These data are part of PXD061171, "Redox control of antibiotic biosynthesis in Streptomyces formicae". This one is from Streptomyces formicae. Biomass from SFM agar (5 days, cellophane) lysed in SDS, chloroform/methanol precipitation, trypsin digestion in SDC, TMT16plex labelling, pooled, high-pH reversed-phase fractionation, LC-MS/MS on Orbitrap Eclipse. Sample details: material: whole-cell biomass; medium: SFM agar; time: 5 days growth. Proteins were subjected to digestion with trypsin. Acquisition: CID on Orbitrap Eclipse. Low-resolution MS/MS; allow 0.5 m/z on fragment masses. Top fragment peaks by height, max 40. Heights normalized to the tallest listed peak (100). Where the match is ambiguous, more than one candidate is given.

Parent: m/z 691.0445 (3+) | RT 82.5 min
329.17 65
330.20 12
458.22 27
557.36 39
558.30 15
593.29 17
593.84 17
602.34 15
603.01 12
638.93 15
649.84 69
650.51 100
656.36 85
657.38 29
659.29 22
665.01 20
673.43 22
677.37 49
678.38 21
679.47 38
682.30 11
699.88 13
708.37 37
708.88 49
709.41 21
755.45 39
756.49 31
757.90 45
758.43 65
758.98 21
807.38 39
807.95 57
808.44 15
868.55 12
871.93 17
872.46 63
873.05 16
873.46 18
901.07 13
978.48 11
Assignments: {"y(3) +GPR": 329.17, "y(4) +E": 458.22, "y(5) +V": 557.36, "y(6) +V": 656.36, "y(7) +V": 755.45, "y(8) +L": 868.55, "b(3) +[TMTpro]-GWE": 677.37, "b(9)++": 602.34, "b(11)++ +LV": 708.37, "b(12)++ +V": 757.90, "b(13)++ +V": 807.38, "b(14)++ +E": 872.46, "b(9)-H2O++": 593.29, "y(13)++ or b(10)-H2O++": 649.84, "b(10)++ or b(3)-H2O": 659.29, "y(5) isotope": 558.30, "y(6) isotope": 657.38, "b(3) isotope": 678.38}
Proposed peptide: [TMTpro]-GWEPVDGGTLVVVEGPR 99%
Chemical formula: C87[13C]7H148N22[15N]2O28
Precursor error: +2.2 ppm
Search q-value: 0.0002
Protein: Purine nucleoside phosphorylase (KY5_3389, A0A291QA84)
Position in protein: 161-177
Species: Streptomyces formicae
Neutral mass: 2070.112 Da
Residues whose order the peaks leave open: G1-E3, P4-T9, G15-R17